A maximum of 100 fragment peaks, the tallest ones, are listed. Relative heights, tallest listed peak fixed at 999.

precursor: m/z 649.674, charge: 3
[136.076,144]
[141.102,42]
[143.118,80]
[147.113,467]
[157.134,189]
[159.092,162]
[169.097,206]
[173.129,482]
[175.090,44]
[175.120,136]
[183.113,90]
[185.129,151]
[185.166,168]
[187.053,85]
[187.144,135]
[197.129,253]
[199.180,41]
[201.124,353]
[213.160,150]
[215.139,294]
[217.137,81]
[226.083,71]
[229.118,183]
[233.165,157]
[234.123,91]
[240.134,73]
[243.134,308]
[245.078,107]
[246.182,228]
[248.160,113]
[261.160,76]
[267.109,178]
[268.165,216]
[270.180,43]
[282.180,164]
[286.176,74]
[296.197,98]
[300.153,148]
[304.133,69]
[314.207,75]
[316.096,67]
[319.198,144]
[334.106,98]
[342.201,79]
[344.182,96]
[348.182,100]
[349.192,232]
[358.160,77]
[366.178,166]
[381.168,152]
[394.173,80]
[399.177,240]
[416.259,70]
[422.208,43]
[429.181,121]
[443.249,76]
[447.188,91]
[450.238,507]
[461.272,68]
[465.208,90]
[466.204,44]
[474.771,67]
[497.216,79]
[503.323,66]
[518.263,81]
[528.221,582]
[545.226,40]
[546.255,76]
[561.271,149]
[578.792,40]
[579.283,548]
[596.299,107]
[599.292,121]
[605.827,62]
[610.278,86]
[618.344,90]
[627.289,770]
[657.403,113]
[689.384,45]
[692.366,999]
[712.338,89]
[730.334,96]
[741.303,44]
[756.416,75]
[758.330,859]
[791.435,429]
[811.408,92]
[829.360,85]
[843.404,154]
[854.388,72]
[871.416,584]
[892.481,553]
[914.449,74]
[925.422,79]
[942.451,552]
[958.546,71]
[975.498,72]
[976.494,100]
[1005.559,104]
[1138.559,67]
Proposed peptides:
1) NFHEVMLALTVLETCVK: very high
Modifications: none | Molecular formula: C87H143N21O25S2 | Calculated mass: 1946.0005 Da | Bonds covered: 14 of 16 | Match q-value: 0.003 | Source protein: Target of myb1 membrane trafficking protein (TOM1, A0ABI7Z3R3) | Position in protein: 63-79 | Taxon: Felis catus | Precursor neutral mass: 1946.000 Da
Peaks accounted for: 147.113 y(1), 157.134 int. LA-CO, 173.129 int. TV-CO, 183.113 int. TV-H2O, 185.129 int. LA, 185.166 int. VL-CO, 187.144 int. LT-CO, 197.129 int. LT-H2O, 201.124 int. TV, 213.160 int. VL, 215.139 int. LT, 229.118 int. EV, 234.123 a(2), 243.134 int. LE, 246.182 y(2), 267.109 int. HE, 268.165 int. ALT-H2O, 286.176 int. ALT, 296.197 int. LTV-H2O, 304.133 int. TCV, 314.207 int. LTV, 316.096 int. ETC-H2O, 334.106 int. ETC, 342.201 int. VLE, 344.182 int. LET, 349.192 y(3), 366.178 int. HEV, 381.168 b(3)-H2O, 399.177 b(3), 443.249 int. TVLE, 447.188 int. LETC, 450.238 y(4), 497.216 int. HEVM, 528.221 b(4), 561.271 y(5)-H2O, 578.792 b(10)(2+), 579.283 y(5), 599.292 a(5), 627.289 b(5), 692.366 y(6), 730.334 a(6), 741.303 b(6)-NH3, 758.330 b(6), 791.435 y(7), 854.388 b(7)-NH3, 871.416 b(7), 892.481 y(8), 925.422 b(8)-NH3, 942.451 b(8), 1005.559 y(9)

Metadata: Organism(s): Felis catus. Proteins were subjected to digestion with trypsin. Tandem mass spectra were obtained on Q Exactive HF by means of HCD fragmentation.